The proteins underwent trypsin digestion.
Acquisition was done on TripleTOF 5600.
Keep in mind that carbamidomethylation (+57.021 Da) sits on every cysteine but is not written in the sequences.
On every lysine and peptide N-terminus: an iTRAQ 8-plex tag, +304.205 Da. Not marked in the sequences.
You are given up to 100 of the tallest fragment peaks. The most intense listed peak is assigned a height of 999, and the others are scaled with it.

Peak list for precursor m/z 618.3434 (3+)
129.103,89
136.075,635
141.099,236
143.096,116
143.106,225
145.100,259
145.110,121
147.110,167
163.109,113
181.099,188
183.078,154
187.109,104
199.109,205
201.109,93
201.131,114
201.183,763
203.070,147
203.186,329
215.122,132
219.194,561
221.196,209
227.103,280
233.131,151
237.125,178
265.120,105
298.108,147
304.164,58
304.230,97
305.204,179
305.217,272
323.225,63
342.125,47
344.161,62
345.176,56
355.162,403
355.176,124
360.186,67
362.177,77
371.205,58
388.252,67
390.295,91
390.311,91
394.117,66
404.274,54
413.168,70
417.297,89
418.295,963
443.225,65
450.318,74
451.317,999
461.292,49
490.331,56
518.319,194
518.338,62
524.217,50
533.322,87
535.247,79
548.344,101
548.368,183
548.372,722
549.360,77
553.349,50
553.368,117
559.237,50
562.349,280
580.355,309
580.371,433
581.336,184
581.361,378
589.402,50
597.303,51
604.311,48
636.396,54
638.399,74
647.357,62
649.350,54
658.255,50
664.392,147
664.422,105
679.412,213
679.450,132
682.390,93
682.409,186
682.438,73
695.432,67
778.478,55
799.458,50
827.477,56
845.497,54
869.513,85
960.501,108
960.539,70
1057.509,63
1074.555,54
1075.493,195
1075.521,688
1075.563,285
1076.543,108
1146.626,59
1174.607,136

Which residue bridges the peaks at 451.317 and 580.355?
Difference 129.038, in line with glutamate (E) (residue mass 129.043).

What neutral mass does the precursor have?
1852.008 Da, i.e. (m/z − 1.00728) × 3.

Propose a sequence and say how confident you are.
  LYTYDDVVEK (prob. 99%)

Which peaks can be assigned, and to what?
136.075,imm. Y
390.295,a1
418.295,b1
451.317,y1
553.368,a2
562.349,y2-H2O
580.355,y2
581.361,b2
664.392,b3-H2O
682.409,b3
960.501,b5
1057.509,b6-H2O
1075.521,b6
1174.607,b7

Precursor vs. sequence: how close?
Against the calculated m/z of 618.3433, the error is +0.2 ppm.